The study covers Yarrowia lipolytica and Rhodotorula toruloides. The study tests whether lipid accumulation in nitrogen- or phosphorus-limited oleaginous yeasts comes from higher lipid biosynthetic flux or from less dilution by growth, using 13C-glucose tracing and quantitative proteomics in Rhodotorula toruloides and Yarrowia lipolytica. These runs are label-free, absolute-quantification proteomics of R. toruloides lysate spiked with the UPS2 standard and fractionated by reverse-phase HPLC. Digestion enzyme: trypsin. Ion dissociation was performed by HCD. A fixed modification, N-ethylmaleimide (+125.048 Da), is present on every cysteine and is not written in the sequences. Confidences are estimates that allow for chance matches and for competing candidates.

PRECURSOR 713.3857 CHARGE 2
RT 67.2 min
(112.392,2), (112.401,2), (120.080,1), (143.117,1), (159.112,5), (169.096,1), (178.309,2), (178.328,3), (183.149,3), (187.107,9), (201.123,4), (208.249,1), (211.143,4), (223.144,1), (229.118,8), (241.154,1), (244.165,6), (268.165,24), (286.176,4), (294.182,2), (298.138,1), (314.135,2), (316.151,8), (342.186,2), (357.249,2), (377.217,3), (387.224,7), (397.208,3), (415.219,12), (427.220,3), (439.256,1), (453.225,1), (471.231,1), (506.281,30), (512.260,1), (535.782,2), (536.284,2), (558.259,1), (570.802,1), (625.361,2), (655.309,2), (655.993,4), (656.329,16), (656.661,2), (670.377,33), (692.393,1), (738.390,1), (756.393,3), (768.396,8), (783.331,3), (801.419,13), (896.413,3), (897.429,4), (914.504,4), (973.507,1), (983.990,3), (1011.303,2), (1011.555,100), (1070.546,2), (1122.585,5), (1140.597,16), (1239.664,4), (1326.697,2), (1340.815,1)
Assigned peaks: y9 at 1011.555, y6 at 670.377, y9²⁺ at 506.281, b3-H2O at 268.165, y10 at 1140.597, y7 at 801.419, b4 at 415.219, b2 at 187.107, SVE internal at 316.151, VE internal at 229.118, a4 at 387.224, y2 at 244.165, y10-H2O at 1122.585, a2 at 159.112, PL internal at 211.143, y8 at 914.504, b3 at 286.176, y11 at 1239.664, VE-CO internal at 201.123, PL-CO internal at 183.149, b4-H2O at 397.208, PSEL internal at 427.220, b7 at 756.393, y3 at 357.249, PLM internal at 342.186, y12 at 1326.697, PSE internal at 314.135, PLMPSE internal at 655.309, b6 at 625.361, b2-H2O at 169.096, y10²⁺ at 570.802, VEPL internal at 439.256, SVE-H2O internal at 298.138, b7-H2O at 738.390, EPLM internal at 471.231
Putative IDs:
- VSVEPLMPSELPK (secure, 99%)
Mods: none | Elemental formula: C64H108N14O20S | Bonds covered: 9 of 12 | Observed mass: 1424.757 Da | Order not fixed by the main ion series: P8-E10, P12-K13